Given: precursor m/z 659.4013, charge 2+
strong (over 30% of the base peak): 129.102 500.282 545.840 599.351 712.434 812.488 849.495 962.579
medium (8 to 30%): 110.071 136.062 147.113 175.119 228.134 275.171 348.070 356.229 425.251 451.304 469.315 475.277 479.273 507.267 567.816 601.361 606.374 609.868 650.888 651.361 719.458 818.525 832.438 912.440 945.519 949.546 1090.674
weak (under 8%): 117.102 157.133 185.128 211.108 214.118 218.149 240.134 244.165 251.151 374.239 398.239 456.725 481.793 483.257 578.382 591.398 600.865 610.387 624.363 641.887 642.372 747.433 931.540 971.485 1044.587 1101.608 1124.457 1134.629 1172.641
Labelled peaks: 110.071 imm H, 175.119 y(1)+, 211.108 b(2)-NH3+, 228.134 b(2)+, 251.151 int LH, 356.229 b(3)+, 425.251 y(7)++, 451.304 b(4)-H2O+, 469.315 b(4)+, 481.793 y(8)++, 483.257 y(4)-NH3+, 500.282 y(4)+, 545.840 y(9)++, 578.382 a(5)+, 599.351 y(5)+, 600.865 y(10)-H2O++, 601.361 y(10)-NH3++, 606.374 b(5)+, 609.868 y(10)++, 650.888 precursor-NH3++, 712.434 y(6)+, 719.458 b(6)+, 818.525 b(7)+, 849.495 y(7)+, 962.579 y(8)+, 1090.674 y(9)+
Peptide: VQKLHLVPVER, 99%
PTMs: none
Elemental formula: C60H104N18O15
Precursor mass error: -3.6 ppm
Bonds covered: 8 of 10
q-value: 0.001
Peptide ends: one end was not made by the enzyme
Order not fixed by the main ion series: P8-E10

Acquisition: Source organism: Akkermansia muciniphila ATCC BAA-835. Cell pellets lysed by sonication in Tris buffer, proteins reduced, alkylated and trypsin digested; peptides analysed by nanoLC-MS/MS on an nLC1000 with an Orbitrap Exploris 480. Conditions of this sample: strain: MucT (ATCC BAA-835); material: cells; medium: basal medium; treatment: vehicle control; time: 21 h. Protease: trypsin. Fragment spectra were generated by HCD and measured on Orbitrap Exploris 480.